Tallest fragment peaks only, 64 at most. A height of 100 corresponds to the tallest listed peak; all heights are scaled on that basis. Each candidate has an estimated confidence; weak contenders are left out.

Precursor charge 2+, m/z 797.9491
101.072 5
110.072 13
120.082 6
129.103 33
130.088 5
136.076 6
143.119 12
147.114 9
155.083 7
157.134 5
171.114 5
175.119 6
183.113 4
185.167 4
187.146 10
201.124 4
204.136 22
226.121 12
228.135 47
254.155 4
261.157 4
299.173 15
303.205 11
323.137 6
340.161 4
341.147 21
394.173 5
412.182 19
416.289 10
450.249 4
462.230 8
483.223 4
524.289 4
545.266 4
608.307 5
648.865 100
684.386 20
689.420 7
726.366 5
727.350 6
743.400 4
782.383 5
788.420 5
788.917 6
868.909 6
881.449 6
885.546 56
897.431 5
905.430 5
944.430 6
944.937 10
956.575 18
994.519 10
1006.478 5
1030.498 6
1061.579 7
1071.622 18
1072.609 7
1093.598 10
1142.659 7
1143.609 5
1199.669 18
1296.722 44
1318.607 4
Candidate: LNAPGADAPVSSVIVGK
Confidence: confident, 99%
Also possible: none close
Error: +6.9 ppm | Matched intensity: 67% | Backbone bonds with an ion: 12 of 16 | Source protein: Glycosyltransferase RgtA/B/C/D-like domain-containing protein (C3Y92_00380, A0A4P6HX16) | Residues: 430-446 | Precursor neutral mass: 1593.884 Da | Residues the ladder does not order: L1-N2, P9-V10, S11-V13
Assigned peaks: y1-18 129.103, y1-17 130.088, y1 147.114, int(PG) 155.083, y2 204.136, int(APG) 226.121, b2 228.135, b3 299.173, y3 303.205, int(NAPG) 340.161, int(PGAD) 341.147, int(PGADA) 412.182, y4 416.289, b6 524.289, y14^2 648.865, y15^2 684.386, y7 689.420, y9 885.546, y10 956.575, y11 1071.622, y12 1142.659, y13 1199.669, y14 1296.722

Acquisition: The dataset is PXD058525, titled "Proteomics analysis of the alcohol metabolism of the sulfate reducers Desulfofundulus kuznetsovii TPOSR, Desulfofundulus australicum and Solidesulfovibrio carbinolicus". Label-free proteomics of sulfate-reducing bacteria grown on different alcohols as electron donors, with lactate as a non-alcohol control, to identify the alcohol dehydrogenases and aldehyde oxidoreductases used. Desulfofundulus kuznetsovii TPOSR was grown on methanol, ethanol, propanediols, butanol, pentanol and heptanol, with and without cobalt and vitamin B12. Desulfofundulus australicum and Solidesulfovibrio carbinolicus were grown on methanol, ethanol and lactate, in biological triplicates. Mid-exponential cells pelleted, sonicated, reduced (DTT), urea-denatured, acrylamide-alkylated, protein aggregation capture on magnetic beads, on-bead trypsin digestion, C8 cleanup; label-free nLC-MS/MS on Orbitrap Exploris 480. The peptides result from digestion with trypsin. For these measurements the instrument was Orbitrap Exploris 480 and fragmentation was done by HCD.